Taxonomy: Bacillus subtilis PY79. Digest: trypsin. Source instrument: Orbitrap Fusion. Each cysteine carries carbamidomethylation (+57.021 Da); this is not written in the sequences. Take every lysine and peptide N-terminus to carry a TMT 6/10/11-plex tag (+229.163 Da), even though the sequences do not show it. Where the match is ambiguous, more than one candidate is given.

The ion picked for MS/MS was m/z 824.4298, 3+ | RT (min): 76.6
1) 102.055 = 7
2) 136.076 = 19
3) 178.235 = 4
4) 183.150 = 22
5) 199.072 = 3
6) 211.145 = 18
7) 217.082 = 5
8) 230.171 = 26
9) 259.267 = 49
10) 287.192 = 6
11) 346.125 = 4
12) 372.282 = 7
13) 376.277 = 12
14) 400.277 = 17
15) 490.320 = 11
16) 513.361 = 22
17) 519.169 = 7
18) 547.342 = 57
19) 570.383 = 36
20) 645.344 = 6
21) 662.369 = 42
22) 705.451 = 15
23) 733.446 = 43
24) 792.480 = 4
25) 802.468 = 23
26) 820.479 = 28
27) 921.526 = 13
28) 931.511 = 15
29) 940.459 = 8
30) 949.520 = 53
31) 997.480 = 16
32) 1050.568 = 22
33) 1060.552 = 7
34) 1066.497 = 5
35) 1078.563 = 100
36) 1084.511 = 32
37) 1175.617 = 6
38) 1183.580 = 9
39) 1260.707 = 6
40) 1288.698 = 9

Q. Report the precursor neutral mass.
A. 2470.268 Da = 3 × (m/z − 1.00728).

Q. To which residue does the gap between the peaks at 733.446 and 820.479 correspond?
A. The distance between the peaks is 87.033, which fits the residue mass of serine (S), 87.032.

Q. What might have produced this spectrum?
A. {"GILGYSEEPLVSGDYN[+0.9840]GNK": "99%"}

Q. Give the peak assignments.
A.
| m/z | ion |
|---|---|
| 102.055 | E immonium |
| 136.076 | Y immonium |
| 183.150 | PL-28 internal |
| 199.072 | SE-18 internal |
| 211.145 | PL internal |
| 217.082 | SE internal |
| 230.171 | tag ion |
| 287.192 | b1 |
| 346.125 | SEE internal |
| 372.282 | a2 |
| 376.277 | y1 |
| 400.277 | b2 |
| 490.320 | y2 |
| 513.361 | b3 |
| 547.342 | y3 |
| 570.383 | b4 |
| 645.344 | y4-17 |
| 662.369 | y4 |
| 705.451 | a5 |
| 733.446 | b5 |
| 792.480 | a6 |
| 802.468 | b6-18 |
| 820.479 | b6 |
| 921.526 | a7 |
| 931.511 | b7-18 |
| 940.459 | y6 |
| 949.520 | b7 |
| 997.480 | y7 |
| 1050.568 | a8 |
| 1060.552 | b8-18 |
| 1066.497 | y8-18 |
| 1078.563 | b8 |
| 1084.511 | y8 |
| 1175.617 | b9 |
| 1183.580 | y9 |
| 1260.707 | a10 |
| 1288.698 | b10 |

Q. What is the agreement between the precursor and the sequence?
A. m/z calculated: 824.4284. Resulting error: +1.7 ppm.

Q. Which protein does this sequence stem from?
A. Glyceraldehyde-3-phosphate dehydrogenase 1 (gapA, P09124), residues 271 to 289.

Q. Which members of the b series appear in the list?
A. b1, b2, b3, b4, b5, b6, b7, b8, b9 and b10.

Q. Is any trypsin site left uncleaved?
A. None present.